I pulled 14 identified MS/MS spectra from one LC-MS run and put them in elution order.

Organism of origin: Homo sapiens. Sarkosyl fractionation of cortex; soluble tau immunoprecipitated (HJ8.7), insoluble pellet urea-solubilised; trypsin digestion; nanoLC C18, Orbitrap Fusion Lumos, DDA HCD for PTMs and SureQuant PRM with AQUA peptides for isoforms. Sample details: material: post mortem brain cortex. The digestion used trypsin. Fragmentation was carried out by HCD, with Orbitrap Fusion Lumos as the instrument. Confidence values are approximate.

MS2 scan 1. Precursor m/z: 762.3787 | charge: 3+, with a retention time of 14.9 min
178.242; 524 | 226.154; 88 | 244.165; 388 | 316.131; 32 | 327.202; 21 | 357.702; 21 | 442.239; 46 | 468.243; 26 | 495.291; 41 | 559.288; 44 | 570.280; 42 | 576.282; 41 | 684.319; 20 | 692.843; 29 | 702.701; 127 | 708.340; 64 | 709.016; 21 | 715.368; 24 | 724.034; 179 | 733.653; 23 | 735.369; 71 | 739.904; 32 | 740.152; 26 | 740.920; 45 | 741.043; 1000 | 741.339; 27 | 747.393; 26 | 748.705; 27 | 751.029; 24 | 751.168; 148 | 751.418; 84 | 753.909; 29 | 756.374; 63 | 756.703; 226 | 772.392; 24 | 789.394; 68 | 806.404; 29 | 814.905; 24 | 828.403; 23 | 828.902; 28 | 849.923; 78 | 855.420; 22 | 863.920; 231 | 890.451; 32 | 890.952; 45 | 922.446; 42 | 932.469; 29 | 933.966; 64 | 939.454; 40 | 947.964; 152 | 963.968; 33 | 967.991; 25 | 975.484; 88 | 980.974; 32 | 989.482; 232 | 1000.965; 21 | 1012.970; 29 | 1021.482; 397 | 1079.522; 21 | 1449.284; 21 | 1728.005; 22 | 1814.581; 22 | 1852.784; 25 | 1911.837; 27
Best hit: DLGRHEARPHSQPSSAPAM[+15.9949]PK
Probability correct: 0.90
Other contenders: none
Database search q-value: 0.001
Protein's organism: Homo sapiens
Residues whose order the peaks leave open: L2-R4, H5-E6, A7-R8, P9-Q12, P13-S15, P17-A18, P20-K21
Annotated peaks:
y2-H2O 226.154
y2 244.165
int PAM[+15.9949] 316.131
y3-CH4SO 327.202
b4 442.239
b8^2 468.243
y5-CH4SO 495.291
y5 559.288
b12^2 692.843
b6 708.340
y20^3 724.034
precursor-CH4SO^3 741.043
precursor-H2O^3 756.374
precursor-NH3^3 756.703
y15^2 789.394
b15^2 828.403
b15^2 13C 828.902
b16^2 863.920
y17-CH4SO^2 890.451
y17-CH4SO^2 13C 890.952
y17^2 922.446
b18-NH3^2 939.454
b18^2 947.964
b19-NH3^2 1012.970
b19^2 1021.482

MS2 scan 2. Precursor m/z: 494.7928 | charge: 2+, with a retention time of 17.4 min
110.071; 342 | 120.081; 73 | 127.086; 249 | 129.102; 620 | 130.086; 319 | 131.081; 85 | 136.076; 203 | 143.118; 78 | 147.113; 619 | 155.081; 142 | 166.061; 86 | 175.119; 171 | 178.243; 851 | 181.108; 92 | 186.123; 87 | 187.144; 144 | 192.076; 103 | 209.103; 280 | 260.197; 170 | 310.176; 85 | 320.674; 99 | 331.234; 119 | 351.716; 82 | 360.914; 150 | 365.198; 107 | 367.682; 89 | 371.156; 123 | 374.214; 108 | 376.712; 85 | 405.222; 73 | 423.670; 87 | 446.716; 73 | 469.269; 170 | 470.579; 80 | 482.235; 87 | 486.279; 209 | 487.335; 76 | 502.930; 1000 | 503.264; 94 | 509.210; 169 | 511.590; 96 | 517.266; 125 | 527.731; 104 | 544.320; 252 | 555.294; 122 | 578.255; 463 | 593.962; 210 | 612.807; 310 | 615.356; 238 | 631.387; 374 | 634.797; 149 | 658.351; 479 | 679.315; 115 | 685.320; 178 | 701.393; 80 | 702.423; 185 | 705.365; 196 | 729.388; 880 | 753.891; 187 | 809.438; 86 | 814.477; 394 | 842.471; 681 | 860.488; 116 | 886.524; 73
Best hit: RITASEALK
Probability correct: 0.90
Other contenders: none
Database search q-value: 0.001
Protein's organism: Homo sapiens
Residues whose order the peaks leave open: R1-E6
Annotated peaks:
y1-H2O 129.102
y1-NH3 130.086
y1 147.113
y2 260.197
b6-H2O^2 320.674
y3 331.234
b7^2 365.198
precursor-NH3^2 486.279
b6 658.351
a7 701.393
b7 729.388
a8 814.477
b8 842.471

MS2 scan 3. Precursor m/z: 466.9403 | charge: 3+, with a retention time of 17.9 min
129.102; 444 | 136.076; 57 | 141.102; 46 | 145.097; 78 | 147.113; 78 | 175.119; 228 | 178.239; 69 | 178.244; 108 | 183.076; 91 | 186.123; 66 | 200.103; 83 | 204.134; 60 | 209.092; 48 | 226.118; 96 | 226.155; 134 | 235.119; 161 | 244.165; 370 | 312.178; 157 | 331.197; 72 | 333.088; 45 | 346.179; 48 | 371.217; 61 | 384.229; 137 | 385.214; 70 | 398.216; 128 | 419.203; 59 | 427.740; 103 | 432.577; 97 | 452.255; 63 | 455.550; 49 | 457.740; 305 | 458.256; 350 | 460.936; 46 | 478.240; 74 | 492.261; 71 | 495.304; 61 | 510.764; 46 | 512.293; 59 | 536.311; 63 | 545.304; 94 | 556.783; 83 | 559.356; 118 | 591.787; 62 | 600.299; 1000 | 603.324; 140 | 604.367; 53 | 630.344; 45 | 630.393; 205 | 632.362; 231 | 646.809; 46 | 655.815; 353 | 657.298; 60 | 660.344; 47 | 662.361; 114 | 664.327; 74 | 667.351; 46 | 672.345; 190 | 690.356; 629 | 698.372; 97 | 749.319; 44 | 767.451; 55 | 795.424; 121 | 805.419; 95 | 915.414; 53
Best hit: GRAPLHHATLLGR
Probability correct: 0.90
Other contenders: none
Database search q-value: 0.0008
Protein's organism: Homo sapiens
Residues whose order the peaks leave open: G1-L5, T9-G12
Annotated peaks:
y1 175.119
y7^2 384.229
b7^2 385.214
precursor-H2O^3 460.936
b5 495.304
y5 559.356
a6 604.367
y6 630.393
b6 632.362
y7 767.451
Further peaks fit a co-eluting peptide: FRDIASPK, charge 2, m/z 467.26; its peaks: y1 147.113, y2 244.165, y3 331.197, b3 419.203, b5 603.324, y6 630.344, b6 690.356

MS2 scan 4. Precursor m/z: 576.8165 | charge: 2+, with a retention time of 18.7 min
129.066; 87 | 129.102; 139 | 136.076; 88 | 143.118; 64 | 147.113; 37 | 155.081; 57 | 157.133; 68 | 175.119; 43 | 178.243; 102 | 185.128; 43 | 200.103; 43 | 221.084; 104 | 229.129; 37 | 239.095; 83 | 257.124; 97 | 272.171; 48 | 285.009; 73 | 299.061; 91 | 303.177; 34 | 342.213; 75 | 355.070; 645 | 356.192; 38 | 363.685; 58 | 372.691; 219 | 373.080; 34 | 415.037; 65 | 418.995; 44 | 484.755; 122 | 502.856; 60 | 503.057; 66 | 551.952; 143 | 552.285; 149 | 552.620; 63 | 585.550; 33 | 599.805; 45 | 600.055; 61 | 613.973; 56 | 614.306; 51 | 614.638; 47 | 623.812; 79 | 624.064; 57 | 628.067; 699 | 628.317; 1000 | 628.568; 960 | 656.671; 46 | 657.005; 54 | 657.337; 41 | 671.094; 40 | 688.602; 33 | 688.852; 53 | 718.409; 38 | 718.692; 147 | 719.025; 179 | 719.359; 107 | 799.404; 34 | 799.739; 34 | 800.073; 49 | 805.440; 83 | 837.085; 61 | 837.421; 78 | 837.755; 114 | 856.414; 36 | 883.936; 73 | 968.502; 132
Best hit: ALYSSIKNEK
Probability correct: 0.90
Other contenders: none
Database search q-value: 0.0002
Protein's organism: Homo sapiens
Residues whose order the peaks leave open: A1-L2, S5-E9
Annotated peaks:
y1-H2O 129.102
imm(Y) 136.076
y1 147.113
a2 157.133
b2 185.128
y8^2 484.755
y6 718.409
y7 805.440
y8 968.502

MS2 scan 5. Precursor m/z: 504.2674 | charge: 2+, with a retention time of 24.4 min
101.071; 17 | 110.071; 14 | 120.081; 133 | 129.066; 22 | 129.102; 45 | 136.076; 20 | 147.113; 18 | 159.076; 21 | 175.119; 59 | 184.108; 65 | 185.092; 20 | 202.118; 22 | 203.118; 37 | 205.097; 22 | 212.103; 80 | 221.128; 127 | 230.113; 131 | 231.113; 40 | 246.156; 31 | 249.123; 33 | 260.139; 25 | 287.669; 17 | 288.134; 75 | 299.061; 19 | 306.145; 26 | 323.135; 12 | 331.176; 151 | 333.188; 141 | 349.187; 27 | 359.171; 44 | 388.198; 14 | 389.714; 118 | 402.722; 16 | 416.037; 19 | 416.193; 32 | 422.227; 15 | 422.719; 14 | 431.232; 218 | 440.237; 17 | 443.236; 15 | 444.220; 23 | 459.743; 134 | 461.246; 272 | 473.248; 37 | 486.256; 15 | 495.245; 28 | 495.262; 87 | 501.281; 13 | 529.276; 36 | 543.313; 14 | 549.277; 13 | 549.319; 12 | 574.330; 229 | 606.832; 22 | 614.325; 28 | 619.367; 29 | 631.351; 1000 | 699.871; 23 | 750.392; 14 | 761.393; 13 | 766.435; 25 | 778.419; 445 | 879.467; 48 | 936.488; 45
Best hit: AGTFGLQSAR
Probability correct: 0.99
Other contenders: none
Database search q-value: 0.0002
Protein's organism: Homo sapiens
Residues whose order the peaks leave open: none
Annotated peaks:
a2 101.071
imm(F) 120.081
b2 129.066
int GT 159.076
y1 175.119
a3 202.118
int FG 205.097
b3-H2O 212.103
int TF-CO 221.128
b3 230.113
int TF-H2O 231.113
y2 246.156
int TF 249.123
y5^2 287.669
int GTF-H2O 288.134
int GTF 306.145
y3 333.188
b4-H2O 359.171
y7^2 389.714
b5-H2O 416.193
y8-H2O^2 431.232
y8^2 440.237
y4-H2O 443.236
y4-NH3 444.220
y9-H2O^2 459.743
y4 461.246
precursor-H2O^2 495.262
b6-H2O 529.276
y5 574.330
y6-NH3 614.325
y6 631.351
y7-NH3 761.393
y7 778.419
y8 879.467
y9 936.488

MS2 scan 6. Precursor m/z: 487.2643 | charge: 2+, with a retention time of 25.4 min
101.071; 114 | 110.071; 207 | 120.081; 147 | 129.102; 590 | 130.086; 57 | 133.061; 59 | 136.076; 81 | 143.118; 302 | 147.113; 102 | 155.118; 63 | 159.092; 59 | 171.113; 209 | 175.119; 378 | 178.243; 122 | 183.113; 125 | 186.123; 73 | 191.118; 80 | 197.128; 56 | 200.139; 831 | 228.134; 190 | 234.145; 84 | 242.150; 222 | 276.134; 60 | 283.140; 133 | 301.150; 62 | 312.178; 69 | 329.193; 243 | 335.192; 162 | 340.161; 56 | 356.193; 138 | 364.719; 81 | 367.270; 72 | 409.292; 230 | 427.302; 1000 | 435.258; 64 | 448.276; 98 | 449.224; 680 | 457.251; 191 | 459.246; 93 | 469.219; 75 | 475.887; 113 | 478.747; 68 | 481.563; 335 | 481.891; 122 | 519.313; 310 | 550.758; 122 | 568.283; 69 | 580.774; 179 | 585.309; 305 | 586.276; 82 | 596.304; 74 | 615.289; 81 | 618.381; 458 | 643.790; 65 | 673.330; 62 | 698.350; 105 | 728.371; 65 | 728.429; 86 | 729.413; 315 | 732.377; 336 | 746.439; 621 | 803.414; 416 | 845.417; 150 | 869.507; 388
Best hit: GLAFQQPGR
Probability correct: 0.99
Other contenders: none
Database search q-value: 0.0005
Protein's organism: Homo sapiens
Residues whose order the peaks leave open: G1-L2, P7-G8
Annotated peaks:
imm(Q) 101.071
imm(F) 120.081
a2 143.118
b2 171.113
y1 175.119
b3 242.150
int QPG 283.140
y3 329.193
y4 457.251
precursor-NH3^2 478.747
y5-NH3 568.283
y5 585.309
y6 732.377
y7 803.414
Further peaks fit a co-eluting peptide: NLQVALTSK, charge 2, m/z 487.29; its peaks: y1 147.113, b2 228.134, y2 234.145, y3 335.192, b3 356.193, y4 448.276, y5 519.313, y6 618.381, y7 746.439

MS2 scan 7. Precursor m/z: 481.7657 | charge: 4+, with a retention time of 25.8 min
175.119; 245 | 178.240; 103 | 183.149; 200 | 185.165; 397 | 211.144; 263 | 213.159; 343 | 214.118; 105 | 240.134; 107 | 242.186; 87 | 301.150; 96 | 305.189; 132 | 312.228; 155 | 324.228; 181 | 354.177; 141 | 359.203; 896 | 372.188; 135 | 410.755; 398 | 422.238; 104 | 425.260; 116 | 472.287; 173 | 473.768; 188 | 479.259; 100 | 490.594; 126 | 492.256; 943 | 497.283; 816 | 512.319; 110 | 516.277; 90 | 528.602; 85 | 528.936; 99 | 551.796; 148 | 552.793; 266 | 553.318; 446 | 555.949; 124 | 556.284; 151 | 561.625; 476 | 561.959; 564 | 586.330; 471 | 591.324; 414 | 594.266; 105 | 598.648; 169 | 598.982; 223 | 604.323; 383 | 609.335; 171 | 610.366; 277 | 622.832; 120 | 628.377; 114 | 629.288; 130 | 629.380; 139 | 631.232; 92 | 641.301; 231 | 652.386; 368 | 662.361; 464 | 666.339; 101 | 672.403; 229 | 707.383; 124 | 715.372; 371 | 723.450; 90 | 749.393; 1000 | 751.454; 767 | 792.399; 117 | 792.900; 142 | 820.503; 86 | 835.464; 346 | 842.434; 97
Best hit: IKVDNHLFNKENLPSR
Probability correct: 0.99
Other contenders: none
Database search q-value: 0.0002
Protein's organism: Homo sapiens
Residues whose order the peaks leave open: D4-H6, P14-S15
Annotated peaks:
y1 175.119
b2 242.186
b3-NH3 324.228
int NKE-H2O 354.177
y3 359.203
int NKE 372.188
y7^2 422.238
y4 472.287
y8^2 479.259
y13^3 528.602
y13^3 13C 528.936
y9^2 552.793
y14^3 561.625
y14^3 13C 561.959
y5 586.330
y15^3 604.323
y10^2 609.335
b6 707.383
y6 715.372
y13^2 792.399
y13^2 13C 792.900

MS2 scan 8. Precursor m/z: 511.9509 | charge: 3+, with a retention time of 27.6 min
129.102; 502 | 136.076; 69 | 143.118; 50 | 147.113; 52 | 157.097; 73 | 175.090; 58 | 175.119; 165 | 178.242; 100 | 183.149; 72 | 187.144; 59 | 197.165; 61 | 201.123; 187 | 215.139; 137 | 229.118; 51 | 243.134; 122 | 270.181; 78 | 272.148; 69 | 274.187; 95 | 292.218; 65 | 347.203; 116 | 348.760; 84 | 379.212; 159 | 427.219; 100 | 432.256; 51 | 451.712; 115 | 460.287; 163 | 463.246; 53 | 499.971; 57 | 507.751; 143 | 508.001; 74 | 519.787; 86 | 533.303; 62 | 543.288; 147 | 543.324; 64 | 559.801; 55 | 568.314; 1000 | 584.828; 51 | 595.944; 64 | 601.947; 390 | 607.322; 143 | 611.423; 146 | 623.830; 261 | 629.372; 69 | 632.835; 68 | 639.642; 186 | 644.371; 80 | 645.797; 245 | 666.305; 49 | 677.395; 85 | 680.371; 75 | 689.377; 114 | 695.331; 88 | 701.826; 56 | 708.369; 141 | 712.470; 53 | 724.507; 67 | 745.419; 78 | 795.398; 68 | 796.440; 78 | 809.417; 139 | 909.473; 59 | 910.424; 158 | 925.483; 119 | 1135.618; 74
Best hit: GVLEPLENLHKER
Probability correct: 0.99
Other contenders: none
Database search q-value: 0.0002
Protein's organism: Homo sapiens
Residues whose order the peaks leave open: G1-V2, N8-H10, K11-E12
Annotated peaks:
a2 129.102
b2 157.097
y1 175.119
int LE-CO 215.139
int LE 243.134
b3 270.181
y3 432.256
y7^2 463.246
y8^2 519.787
b10-NH3^2 543.288
y9-NH3^2 559.801
y9^2 568.314
y10-H2O^2 623.830
y10^2 632.835
b12^2 680.371
y11^2 689.377
y6 796.440
y7 925.483
y9 1135.618

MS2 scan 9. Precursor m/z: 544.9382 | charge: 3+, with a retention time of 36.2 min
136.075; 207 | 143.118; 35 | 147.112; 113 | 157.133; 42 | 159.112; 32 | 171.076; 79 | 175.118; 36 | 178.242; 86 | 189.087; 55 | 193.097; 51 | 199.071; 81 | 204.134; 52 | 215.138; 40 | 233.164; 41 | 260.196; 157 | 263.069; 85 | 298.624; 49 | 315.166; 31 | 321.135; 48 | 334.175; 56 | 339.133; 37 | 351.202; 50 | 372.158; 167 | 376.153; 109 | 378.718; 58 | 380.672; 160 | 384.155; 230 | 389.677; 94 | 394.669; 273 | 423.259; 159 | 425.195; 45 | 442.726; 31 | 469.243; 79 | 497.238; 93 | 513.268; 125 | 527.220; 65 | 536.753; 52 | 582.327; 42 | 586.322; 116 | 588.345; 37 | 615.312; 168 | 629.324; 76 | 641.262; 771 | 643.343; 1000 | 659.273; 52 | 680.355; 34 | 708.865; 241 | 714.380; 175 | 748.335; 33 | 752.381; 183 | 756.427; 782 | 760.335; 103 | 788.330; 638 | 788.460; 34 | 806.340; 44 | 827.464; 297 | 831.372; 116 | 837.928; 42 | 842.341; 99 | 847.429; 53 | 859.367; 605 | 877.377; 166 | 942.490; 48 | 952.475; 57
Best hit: ESGDRNFAIGYYLK
Probability correct: 0.99
Other contenders: none
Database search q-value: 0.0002
Protein's organism: Homo sapiens
Residues whose order the peaks leave open: D4-N6
Annotated peaks:
imm(Y) 136.075
y1 147.112
a2 189.087
b2-H2O 199.071
y2 260.196
b6-H2O^2 321.135
int IGY 334.175
y6^2 378.718
int GYY 384.155
b7-H2O^2 394.669
y3 423.259
int IGYY 497.238
b5-H2O 527.220
y4 586.322
b6-H2O 641.262
y5 643.343
b6 659.273
y11^2 680.355
y12^2 708.865
y13^2 752.381
y6 756.427
b7-H2O 788.330
b7 806.340
y7 827.464
b8-H2O 859.367
b8 877.377
Further peaks fit a co-eluting peptide: M[+15.9949]DLVTYFGK, charge 2, m/z 545.27; its peaks: y2 204.134, b2 263.069, y3 351.202, b3 376.153, y5 615.312, y6 714.380, y8 942.490

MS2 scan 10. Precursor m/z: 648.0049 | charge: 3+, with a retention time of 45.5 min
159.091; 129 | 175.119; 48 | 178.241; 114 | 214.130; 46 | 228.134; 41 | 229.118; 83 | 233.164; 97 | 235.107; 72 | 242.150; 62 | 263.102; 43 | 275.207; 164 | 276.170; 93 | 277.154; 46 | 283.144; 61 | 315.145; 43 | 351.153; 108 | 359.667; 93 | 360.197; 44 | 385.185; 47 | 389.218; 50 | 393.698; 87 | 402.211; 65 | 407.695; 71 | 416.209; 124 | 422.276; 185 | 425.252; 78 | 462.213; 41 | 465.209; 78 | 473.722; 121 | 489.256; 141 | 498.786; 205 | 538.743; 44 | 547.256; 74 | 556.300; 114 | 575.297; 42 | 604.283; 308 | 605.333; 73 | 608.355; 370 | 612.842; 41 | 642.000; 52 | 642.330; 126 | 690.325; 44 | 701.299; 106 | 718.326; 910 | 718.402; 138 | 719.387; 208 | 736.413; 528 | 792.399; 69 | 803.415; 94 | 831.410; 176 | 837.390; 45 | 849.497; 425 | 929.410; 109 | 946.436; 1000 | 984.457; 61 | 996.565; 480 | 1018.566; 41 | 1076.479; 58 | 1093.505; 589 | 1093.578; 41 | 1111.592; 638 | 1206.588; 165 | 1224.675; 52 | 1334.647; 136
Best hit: GRFQDNLDFIQWFKK
Probability correct: 0.99
Other contenders: none
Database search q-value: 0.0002
Protein's organism: Homo sapiens
Residues whose order the peaks leave open: G1-R2, F3-Q4
Annotated peaks:
imm(W) 159.091
b2 214.130
int NL 228.134
int LD 229.118
int DF-CO 235.107
int IQ 242.150
int DF 263.102
y2 275.207
int FK 276.170
int QW 315.145
b6-NH3^2 351.153
b6^2 359.667
y5-NH3^2 360.197
int FIQ 389.218
b7-NH3^2 407.695
b7^2 416.209
y3 422.276
y6^2 425.252
int QWF 462.213
b8-NH3^2 465.209
b8^2 473.722
b4 489.256
y7^2 498.786
b9-NH3^2 538.743
b9^2 547.256
y8^2 556.300
int FIQW 575.297
b5 604.283
y4 608.355
y9^2 612.842
precursor-H2O^3 642.000
precursor-NH3^3 642.330
b6-NH3 701.299
b6 718.326
y5-NH3 719.387
y5 736.413
a7 803.415
b7 831.410
y6 849.497
b8-NH3 929.410
b8 946.436
y7 996.565
b9-NH3 1076.479
b9 1093.505
y8-H2O 1093.578
y8 1111.592
b10 1206.588
y9 1224.675
b11 1334.647

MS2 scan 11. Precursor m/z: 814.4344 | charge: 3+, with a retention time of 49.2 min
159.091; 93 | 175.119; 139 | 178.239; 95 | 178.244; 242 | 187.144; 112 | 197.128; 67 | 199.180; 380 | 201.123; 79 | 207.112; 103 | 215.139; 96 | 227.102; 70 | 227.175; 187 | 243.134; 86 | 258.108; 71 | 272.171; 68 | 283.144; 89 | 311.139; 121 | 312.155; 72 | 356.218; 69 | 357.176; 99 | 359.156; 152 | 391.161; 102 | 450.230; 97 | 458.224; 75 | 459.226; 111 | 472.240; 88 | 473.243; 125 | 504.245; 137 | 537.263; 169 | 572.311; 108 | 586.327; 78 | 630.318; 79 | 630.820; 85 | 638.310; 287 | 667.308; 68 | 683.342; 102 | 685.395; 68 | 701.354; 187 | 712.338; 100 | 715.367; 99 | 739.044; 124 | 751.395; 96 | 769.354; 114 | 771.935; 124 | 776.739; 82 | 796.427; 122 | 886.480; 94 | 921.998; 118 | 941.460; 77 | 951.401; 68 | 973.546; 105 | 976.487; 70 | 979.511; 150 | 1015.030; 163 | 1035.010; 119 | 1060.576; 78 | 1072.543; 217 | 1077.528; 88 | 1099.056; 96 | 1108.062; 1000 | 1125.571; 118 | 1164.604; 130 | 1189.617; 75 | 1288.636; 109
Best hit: IIADADATVKNLEQEADRLIDK
Probability correct: 0.90
Other contenders: none
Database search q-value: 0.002
Protein's organism: Homo sapiens
Residues whose order the peaks leave open: T8-K22
Annotated peaks:
a2 199.180
b2 227.175
int ADA 258.108
int NLE 357.176
int ADAT 359.156
y19^3 715.367
y20^3 739.044
y21^3 776.739
y15^2 886.480
y16^2 921.998
y17^2 979.511
y18^2 1015.030
y19^2 1072.543
y20-H2O^2 1099.056
y20^2 1108.062
y21^2 1164.604

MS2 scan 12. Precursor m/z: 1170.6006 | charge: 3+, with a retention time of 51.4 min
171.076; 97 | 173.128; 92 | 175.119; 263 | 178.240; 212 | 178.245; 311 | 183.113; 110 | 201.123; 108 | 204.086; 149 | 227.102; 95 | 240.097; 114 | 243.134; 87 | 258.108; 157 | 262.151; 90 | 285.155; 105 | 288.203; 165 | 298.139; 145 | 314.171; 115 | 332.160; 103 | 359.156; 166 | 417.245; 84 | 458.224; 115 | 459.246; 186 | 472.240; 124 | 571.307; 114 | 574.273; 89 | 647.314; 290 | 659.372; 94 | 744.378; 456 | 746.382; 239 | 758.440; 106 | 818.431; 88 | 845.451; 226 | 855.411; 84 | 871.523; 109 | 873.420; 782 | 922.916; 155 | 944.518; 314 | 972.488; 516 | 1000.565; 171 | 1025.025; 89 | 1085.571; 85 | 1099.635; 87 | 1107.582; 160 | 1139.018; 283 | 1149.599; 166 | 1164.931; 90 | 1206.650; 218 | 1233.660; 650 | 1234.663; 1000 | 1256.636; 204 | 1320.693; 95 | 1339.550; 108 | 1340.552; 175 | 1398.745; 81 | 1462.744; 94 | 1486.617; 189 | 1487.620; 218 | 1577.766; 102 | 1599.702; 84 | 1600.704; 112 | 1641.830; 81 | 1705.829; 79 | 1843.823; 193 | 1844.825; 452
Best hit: [-17.0265]-QIGVEHVVVYVNKADAVQDSEM[+15.9949]VELVELEIR
Probability correct: 0.99
Other contenders: none
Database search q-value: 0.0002
Protein's organism: Homo sapiens
Residues whose order the peaks leave open: Q1-H6, K13-V17, S20-M22, E27-L28
Annotated peaks:
y1 175.119
int ADA 258.108
y2 288.203
y3 417.245
b6 647.314
y5 659.372
b7 746.382
y6 758.440
b8 845.451
y7 871.523
b9 944.518
y8 1000.565
y9 1099.635
b10 1107.582
precursor-NH3^3 1164.931
b11 1206.650
b12 1320.693
y12-CH4SO 1398.745
y12 1462.744
y13 1577.766
y14-CH4SO 1641.830
y14 1705.829

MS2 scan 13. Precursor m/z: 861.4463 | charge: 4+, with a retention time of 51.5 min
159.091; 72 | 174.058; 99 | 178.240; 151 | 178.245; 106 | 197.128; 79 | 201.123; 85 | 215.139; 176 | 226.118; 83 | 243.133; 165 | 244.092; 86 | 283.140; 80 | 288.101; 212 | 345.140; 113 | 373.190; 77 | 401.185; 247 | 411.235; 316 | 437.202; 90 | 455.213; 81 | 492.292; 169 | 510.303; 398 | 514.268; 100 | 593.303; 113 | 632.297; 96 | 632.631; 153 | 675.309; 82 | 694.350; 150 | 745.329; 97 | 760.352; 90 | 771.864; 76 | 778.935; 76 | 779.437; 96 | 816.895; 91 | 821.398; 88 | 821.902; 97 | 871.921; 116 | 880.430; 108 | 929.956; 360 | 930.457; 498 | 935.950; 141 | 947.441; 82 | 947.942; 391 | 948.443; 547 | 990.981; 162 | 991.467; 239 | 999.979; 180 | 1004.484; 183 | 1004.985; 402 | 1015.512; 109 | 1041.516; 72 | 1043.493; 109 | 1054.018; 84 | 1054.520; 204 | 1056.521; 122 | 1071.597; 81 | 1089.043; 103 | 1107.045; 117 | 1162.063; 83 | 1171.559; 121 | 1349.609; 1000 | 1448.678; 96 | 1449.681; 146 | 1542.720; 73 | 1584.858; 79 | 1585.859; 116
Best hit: [+42.0106]-MNLIFHKDILFGIPANKVPQDEWTGYTPR
Probability correct: 0.90
Other contenders: none
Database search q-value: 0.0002
Residues whose order the peaks leave open: F5-D8, I9-I13, P14-K17, P19-E22, G25-R29
Annotated peaks:
imm(W) 159.091
b1 174.058
int PAN 283.140
b2 288.101
a3 373.190
b3 401.185
int PANK 411.235
int PANKV 510.303
b4 514.268
y5 593.303
y11^2 675.309
y6 694.350
y7 880.430
y16^2 929.956
y16^2 13C 930.457
y8-H2O 991.467
b8 1041.516
y11 1349.609
y12 1448.678
y12 13C 1449.681
b13 1584.858
b13 13C 1585.859

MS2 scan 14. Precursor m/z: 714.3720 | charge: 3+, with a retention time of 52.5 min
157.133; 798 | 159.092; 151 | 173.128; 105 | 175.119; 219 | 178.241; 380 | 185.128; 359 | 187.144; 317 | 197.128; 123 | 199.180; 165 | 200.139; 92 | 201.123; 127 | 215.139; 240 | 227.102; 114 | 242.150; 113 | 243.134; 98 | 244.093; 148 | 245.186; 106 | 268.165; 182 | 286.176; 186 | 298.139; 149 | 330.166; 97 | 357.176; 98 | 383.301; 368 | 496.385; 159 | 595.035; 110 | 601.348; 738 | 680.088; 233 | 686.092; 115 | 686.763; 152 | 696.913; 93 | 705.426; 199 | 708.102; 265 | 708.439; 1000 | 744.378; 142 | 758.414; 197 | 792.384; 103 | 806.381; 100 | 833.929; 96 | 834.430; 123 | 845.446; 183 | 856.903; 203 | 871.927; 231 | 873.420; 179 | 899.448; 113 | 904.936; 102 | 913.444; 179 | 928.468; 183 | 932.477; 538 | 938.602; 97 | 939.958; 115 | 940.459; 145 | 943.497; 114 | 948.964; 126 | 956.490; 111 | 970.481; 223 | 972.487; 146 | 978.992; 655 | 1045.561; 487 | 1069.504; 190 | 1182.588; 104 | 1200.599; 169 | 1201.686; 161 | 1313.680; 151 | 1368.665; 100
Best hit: ALTLDQWLEQHKGDFNLL
Probability correct: 0.90
Other contenders: none
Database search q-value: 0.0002
Protein's organism: Homo sapiens
Residues whose order the peaks leave open: A1-L2, D5-W7, E9-Q10, H11-N16
Annotated peaks:
a2 157.133
imm(W) 159.092
b2 185.128
y2 245.186
b3-H2O 268.165
b3 286.176
int TLD 330.166
int LDQ 357.176
y14^2 871.927
y15^2 928.468
b16-H2O^2 939.958
b16-NH3^2 940.459
y8 943.497
b16^2 948.964
y16-NH3^2 970.481
y16^2 978.992
y10-H2O 1182.588
y10 1200.599
y11 1313.680